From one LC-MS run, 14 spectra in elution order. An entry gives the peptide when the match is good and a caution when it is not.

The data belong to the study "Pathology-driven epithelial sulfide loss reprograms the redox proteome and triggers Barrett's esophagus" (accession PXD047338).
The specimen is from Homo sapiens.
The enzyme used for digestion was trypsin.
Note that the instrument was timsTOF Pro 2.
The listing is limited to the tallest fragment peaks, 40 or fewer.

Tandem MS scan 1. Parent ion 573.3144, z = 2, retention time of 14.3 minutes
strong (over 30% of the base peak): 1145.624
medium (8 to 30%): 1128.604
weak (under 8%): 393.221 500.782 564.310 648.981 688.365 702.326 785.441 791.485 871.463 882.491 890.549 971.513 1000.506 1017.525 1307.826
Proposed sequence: KELSEDIRR - 90%
Elemental formula: C47H84N16O17; Calculated monoisotopic mass: 1144.6200 Da; Share of listed intensity explained: 80%; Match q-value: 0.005; Protein: Envoplakin (EVPL, Q92817); Residues: 888-896
Ion assignments: 564.310 [precursor-H2O 2+] | 688.365 [y5] | 702.326 [b6] | 871.463 [y7-NH3] | 971.513 [b8] | 1000.506 [y8-NH3] | 1017.525 [y8] | 1145.624 [precursor]

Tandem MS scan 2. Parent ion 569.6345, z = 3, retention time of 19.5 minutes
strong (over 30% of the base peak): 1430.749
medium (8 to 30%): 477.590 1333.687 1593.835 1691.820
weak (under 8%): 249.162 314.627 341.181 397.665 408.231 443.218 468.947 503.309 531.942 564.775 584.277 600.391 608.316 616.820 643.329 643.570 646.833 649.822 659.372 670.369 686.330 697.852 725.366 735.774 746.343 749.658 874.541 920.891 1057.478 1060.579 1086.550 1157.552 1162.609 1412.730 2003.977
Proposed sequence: IYPTATGEKEENVKK - 90%
Elemental formula: C75H123N19O26; Calculated monoisotopic mass: 1705.8887 Da; Share of listed intensity explained: 69%; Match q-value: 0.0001; Protein: Tyrosine-protein phosphatase non-receptor type 12 (PTPN12, Q05209); Residues: 47-61
Ion assignments: 249.162 [a2] | 477.590 [y13 3+] | 531.942 [y14 3+] | 608.316 [y11-NH3 2+] | 616.820 [y11 2+] | 1060.579 [y9] | 1333.687 [y12] | 1412.730 [y13-H2O] | 1430.749 [y13] | 1593.835 [y14]

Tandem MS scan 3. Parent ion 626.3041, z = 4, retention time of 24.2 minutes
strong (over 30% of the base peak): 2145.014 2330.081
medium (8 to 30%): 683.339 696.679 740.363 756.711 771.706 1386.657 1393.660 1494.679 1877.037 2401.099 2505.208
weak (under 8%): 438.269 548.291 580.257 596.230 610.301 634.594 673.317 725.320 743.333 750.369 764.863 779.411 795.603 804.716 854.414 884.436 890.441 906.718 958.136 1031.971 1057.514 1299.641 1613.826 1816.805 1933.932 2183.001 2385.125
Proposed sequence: TANAGPPRPSSSGYKM[Oxidation]TTEDYKK - 90%
Elemental formula: C106H168N30O38S; Calculated monoisotopic mass: 2501.1857 Da; Share of listed intensity explained: 48%; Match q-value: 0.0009; Protein: Zinc finger protein 185 (ZNF185, O15231); Residues: 121-143
Ion assignments: 438.269 [y3] | 610.301 [precursor-CH4SO 4+] | 696.679 [y18 3+] | 725.320 [y12-NH3 2+] | 743.333 [b21 3+] | 884.436 [y7] | 2145.014 [y19] | 2330.081 [y21] | 2401.099 [y22]

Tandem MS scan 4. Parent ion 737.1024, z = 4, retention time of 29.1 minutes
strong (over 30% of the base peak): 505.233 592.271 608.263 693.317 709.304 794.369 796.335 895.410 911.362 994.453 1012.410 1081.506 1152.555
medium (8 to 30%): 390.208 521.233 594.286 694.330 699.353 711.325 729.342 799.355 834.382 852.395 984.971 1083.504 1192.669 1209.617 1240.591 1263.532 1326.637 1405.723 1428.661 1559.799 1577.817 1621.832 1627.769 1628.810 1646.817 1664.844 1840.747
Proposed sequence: QEKPAEKPAETPVATSPTATDSTSGDSSR - 90%
Elemental formula: C120H197N35O51; Calculated monoisotopic mass: 2944.3898 Da; Share of listed intensity explained: 41%; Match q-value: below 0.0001; Protein: UV excision repair protein RAD23 homolog B (RAD23B, P54727); Residues: 145-173
Ion assignments: 521.233 [y5] | 608.263 [y6] | 709.304 [y7] | 796.335 [y8] | 895.410 [b27 3+] | 911.362 [y9] | 1012.410 [y10] | 1209.617 [b11] | 1263.532 [y13-H2O] | 1405.723 [b13] | 1559.799 [b15-H2O] | 1577.817 [b15] | 1646.817 [b16-H2O] | 1664.844 [b16]

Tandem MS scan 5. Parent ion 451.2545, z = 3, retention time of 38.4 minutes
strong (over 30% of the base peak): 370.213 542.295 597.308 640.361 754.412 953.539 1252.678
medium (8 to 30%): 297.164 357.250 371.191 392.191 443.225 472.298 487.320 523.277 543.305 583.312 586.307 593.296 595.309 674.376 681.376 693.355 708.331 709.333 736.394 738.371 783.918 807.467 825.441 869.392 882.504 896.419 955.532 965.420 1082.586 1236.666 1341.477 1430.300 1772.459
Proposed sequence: VAVEAKNPADLPK - 99%
Elemental formula: C60H102N16O19; Calculated monoisotopic mass: 1350.7507 Da; Share of listed intensity explained: 42%; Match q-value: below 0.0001; Protein: Elongation factor 2 (EEF2, P13639); Residues: 507-519
Ion assignments: 357.250 [y3] | 371.191 [int AVEA] | 443.225 [int EAKN] | 543.305 [y5] | 640.361 [y6] | 736.394 [y7-H2O] | 754.412 [y7] | 882.504 [y8] | 953.539 [y9] | 1082.586 [y10] | 1252.678 [y12]

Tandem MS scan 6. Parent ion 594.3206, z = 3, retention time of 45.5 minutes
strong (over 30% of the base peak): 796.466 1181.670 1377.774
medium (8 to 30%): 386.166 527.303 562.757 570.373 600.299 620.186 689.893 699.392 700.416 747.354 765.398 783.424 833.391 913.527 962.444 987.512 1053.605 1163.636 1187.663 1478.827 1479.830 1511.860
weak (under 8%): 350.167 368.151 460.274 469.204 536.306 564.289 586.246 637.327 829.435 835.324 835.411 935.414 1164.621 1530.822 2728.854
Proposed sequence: GSASTPVQGSIPEGKPLR - 90%
Elemental formula: C76H129N23O26; Calculated monoisotopic mass: 1779.9479 Da; Share of listed intensity explained: 55%; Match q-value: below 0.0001; Protein: Arf-GAP domain and FG repeat-containing protein 2 (AGFG2, O95081); Residues: 159-176
Ion assignments: 386.166 [b5-H2O] | 527.303 [y10 2+] | 570.373 [y5] | 600.299 [b7] | 783.424 [y15 2+] | 796.466 [y7] | 1053.605 [y10] | 1163.636 [y11-H2O] | 1164.621 [y11-NH3] | 1181.670 [y11] | 1377.774 [y13] | 1478.827 [y14]

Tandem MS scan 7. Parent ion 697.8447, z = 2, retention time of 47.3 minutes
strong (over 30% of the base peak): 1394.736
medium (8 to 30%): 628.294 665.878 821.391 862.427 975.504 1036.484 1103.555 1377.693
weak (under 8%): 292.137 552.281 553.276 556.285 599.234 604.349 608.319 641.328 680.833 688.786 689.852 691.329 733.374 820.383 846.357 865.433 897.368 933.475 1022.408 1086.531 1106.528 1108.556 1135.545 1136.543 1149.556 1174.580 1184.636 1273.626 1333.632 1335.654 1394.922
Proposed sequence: YQQLEEASASLR - 90%
Elemental formula: C59H95N17O22; Calculated monoisotopic mass: 1393.6838 Da; Share of listed intensity explained: 19%; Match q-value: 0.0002; Protein: Myocardial zonula adherens protein (MYZAP, P0CAP1); Residues: 339-350
Ion assignments: 552.281 [y10 2+] | 604.349 [y6] | 733.374 [y7] | 862.427 [y8] | 975.504 [y9] | 1086.531 [y10-NH3] | 1103.555 [y10]

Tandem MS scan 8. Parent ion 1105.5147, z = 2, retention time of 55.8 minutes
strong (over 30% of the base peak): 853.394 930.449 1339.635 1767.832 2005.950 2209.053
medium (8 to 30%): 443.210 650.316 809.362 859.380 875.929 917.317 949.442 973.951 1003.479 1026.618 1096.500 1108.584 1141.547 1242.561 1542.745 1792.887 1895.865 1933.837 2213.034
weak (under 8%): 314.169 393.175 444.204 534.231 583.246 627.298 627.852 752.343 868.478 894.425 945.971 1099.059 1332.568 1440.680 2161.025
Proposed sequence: [Acetyl]-ATVEPETTPTPNPPTTEEEK - 90%
Elemental formula: C94H148N22O39; Calculated monoisotopic mass: 2209.0274 Da; Share of listed intensity explained: 43%; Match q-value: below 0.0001; Protein: Eukaryotic translation initiation factor 4E (EIF4E, P06730); Residues: 2-21
Ion assignments: 314.169 [b3] | 443.210 [b4] | 534.231 [y4] | 627.298 [int PETTPT] | 752.343 [b7-H2O] | 853.394 [b8-H2O] | 930.449 [y8] | 1096.500 [precursor-H2O 2+] | 1141.547 [y10] | 1242.561 [y11] | 1339.635 [y12] | 1440.680 [y13] | 1767.832 [y16]

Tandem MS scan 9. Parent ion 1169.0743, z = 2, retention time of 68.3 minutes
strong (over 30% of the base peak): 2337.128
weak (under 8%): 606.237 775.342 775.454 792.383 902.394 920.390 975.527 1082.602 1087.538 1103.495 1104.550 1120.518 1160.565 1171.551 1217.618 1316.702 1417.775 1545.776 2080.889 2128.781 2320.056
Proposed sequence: SSGASSESVQTVNQAEVESLTVK - 90%
Elemental formula: C95H161N27O41; Calculated monoisotopic mass: 2336.1343 Da; Share of listed intensity explained: 87%; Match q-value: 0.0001; Protein: Oxidation resistance protein 1 (OXR1, Q8N573); Residues: 363-385
Ion assignments: 606.237 [b7] | 775.454 [y7] | 902.394 [b10-H2O] | 920.390 [b10] | 975.527 [y9] | 1103.495 [b12-NH3] | 1120.518 [b12] | 1160.565 [precursor-NH3 2+] | 1217.618 [y11] | 1316.702 [y12] | 1417.775 [y13] | 2337.128 [precursor]

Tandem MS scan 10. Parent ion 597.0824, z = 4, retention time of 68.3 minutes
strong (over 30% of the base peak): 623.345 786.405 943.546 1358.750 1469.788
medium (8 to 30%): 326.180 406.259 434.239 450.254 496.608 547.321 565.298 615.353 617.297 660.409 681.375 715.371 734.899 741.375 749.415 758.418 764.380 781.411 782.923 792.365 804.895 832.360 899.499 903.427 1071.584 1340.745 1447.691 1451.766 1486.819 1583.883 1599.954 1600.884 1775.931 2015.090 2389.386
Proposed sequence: [Gln->pyro-Glu]-QQIKAAYLQETGKPLDETLKK - 90%
Elemental formula: C107H177N27O34; Calculated monoisotopic mass: 2384.2951 Da; Share of listed intensity explained: 63%; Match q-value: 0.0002; Protein: Annexin A1 (ANXA1, P04083); Residues: 78-98
Ion assignments: 434.239 [int KAAY] | 450.254 [b8 2+] | 615.353 [y11 2+] | 623.345 [b6] | 734.899 [y13-H2O 2+] | 758.418 [a7] | 786.405 [b7] | 899.499 [b8] | 943.546 [y8] | 1340.745 [y12-H2O] | 1358.750 [y12] | 1469.788 [y13-NH3] | 1486.819 [y13] | 2015.090 [y18-H2O]

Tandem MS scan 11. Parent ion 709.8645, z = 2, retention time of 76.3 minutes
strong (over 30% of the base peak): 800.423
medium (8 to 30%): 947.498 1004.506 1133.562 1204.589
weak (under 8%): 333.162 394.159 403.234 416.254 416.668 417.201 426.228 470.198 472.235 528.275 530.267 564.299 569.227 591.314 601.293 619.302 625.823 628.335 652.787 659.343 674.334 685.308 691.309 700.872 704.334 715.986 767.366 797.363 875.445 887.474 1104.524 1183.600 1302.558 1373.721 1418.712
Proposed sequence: TLAEGFPGLEAASR - 90%
Elemental formula: C62H99N17O21; Calculated monoisotopic mass: 1417.7201 Da; Share of listed intensity explained: 67%; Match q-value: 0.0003; Protein: Prominin-2 (PROM2, Q8N271); Residues: 386-399
Ion assignments: 472.235 [b5] | 591.314 [a6] | 601.293 [b6-H2O] | 619.302 [b6] | 628.335 [y6-H2O] | 659.343 [y13 2+] | 700.872 [precursor-H2O 2+] | 800.423 [y8] | 947.498 [y9] | 1004.506 [y10] | 1133.562 [y11] | 1204.589 [y12] | 1418.712 [precursor]

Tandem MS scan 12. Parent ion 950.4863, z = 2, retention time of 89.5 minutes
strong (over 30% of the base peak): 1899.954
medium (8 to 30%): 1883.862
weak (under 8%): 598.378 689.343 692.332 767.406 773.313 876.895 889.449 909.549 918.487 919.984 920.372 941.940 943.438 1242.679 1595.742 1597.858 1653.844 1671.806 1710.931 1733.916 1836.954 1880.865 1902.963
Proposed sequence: [Acetyl]-M[Oxidation]NPEKDFAPLTPNIVR - 90%
Elemental formula: C84H134N22O26S; Calculated monoisotopic mass: 1898.9560 Da; Share of listed intensity explained: 70%; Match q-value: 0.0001; Protein: Protein VAC14 homolog (VAC14, Q08AM6); Residues: 1-16
Ion assignments: 598.378 [y5] | 773.313 [b6] | 909.549 [y8] | 918.487 [precursor-CH4SO 2+] | 920.372 [b7] | 1242.679 [y11] | 1710.931 [y15] | 1899.954 [precursor]

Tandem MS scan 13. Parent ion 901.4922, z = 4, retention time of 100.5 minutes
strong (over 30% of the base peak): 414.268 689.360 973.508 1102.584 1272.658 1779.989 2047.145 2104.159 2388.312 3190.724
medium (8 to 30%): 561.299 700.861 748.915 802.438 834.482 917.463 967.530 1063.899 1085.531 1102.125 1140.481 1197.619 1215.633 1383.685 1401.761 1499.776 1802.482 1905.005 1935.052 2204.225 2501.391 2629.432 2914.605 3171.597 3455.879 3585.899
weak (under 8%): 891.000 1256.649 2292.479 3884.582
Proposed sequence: VKGSLGATGEIKGPTVGGGLPGIGVQGLEGNLQM[Oxidation]PGIK - 90%
Elemental formula: C157H268N44O50S; Calculated monoisotopic mass: 3601.9502 Da; Share of listed intensity explained: 67%; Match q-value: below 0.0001; Protein: Neuroblast differentiation-associated protein AHNAK (AHNAK, Q09666); Residues: 5461-5498
Ion assignments: 414.268 [y4] | 561.299 [y5] | 689.360 [y6] | 700.861 [y13 2+] | 802.438 [y7] | 834.482 [b28 3+] | 967.530 [b22 2+] | 973.508 [y9] | 1063.899 [b34 3+] | 1085.531 [y10-NH3] | 1102.125 [b25 2+] | 1197.619 [y11-H2O] | 1215.633 [y11] | 1272.658 [y12] | 1383.685 [y13-NH3] | 1499.776 [y14] | 1779.989 [b20] | 2047.145 [b23] | 2104.159 [b24] | 2388.312 [b27] | 2501.391 [b28] | 2914.605 [b32]

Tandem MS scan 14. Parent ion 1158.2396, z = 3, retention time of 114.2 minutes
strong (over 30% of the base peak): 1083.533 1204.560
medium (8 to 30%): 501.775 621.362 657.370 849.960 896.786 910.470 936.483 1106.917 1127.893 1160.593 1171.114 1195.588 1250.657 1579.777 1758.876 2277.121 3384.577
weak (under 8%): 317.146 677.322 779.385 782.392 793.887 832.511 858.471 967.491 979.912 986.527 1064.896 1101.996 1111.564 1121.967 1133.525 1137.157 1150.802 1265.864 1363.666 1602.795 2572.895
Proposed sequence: SLGGSSLTETEAAPSLTLPSVDYIPQDSPTPSVR - 60%
Ion assignments: 1083.533 [y10] | 1133.525 [b12] | 1204.560 [b13] | 1579.777 [y30 2+] | 1602.795 [b17] | 2277.121 [b23]